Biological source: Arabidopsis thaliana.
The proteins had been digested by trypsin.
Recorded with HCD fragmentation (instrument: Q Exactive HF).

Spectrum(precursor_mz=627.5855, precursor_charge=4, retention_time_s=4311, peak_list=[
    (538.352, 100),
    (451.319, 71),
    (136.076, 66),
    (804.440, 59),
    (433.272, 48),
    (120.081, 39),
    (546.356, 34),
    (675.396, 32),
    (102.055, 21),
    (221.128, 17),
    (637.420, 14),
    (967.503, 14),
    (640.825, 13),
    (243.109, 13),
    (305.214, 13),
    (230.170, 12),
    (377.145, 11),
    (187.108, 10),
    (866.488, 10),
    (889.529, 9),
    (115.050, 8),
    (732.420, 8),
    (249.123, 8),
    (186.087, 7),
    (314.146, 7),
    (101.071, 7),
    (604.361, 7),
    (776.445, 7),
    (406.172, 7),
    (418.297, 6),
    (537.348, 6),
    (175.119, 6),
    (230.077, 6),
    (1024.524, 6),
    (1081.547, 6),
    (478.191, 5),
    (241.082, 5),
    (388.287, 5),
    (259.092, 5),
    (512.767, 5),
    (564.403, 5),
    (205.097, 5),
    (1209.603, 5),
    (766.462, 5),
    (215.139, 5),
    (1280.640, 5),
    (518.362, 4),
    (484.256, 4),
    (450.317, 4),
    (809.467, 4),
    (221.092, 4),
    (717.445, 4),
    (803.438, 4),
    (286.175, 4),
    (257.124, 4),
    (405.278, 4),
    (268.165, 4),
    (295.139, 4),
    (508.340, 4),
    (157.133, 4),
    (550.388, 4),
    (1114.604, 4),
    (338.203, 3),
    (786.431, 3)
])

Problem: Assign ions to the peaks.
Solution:
m/z 451.319: y1 +K(+304.21)
m/z 538.352: y2 +S
m/z 637.420: y3 +V
m/z 809.467: y5 +GD
m/z 866.488: y6 +G
m/z 1114.604: y8 +TF
m/z 433.272: b1 +(+304.21)-Q
m/z 546.356: b2 +I
m/z 675.396: b3 +E
m/z 804.440: b4 +E
m/z 967.503: b5 +Y
m/z 1024.524: b6 +G
m/z 1081.547: b7 +G
m/z 1209.603: b8 +Q
m/z 1280.640: b9 +A
m/z 786.431: b4-18
m/z 405.278: a1
m/z 518.362: a2
m/z 776.445: a4
m/z 115.050: internal GG
m/z 186.087: internal GQ
m/z 187.108: internal VS
m/z 205.097: internal FG
m/z 215.139: internal IT
m/z 221.092: internal YG
m/z 221.128: internal TF-28
m/z 230.077: internal GGD
m/z 241.082: internal EE-18
m/z 243.109: internal GGQ
m/z 249.123: internal TF
m/z 257.124: internal GQA
m/z 259.092: internal EE
m/z 268.165: internal AIT-18
m/z 286.175: internal AIT
m/z 314.146: internal GGQA
m/z 377.145: internal FGGD
m/z 406.172: internal YGGQ
m/z 101.071: imm Q
m/z 102.055: imm E
m/z 120.081: imm F
m/z 136.076: imm Y
m/z 305.214: whole tag

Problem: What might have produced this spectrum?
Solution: (+304.21)-QIEEYGGQAITFGGDVSK(+304.21)
Confidence in the match: confident, 99%

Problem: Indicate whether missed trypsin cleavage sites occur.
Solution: No, none.

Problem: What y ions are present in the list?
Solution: y1, y2, y3, y5, y6 and y8.

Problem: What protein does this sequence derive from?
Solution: 3-oxoacyl-[acyl-carrier-protein] reductase, chloroplastic (At1g24360, P33207), residues 120 to 137; number of other genes with the same peptide: 4.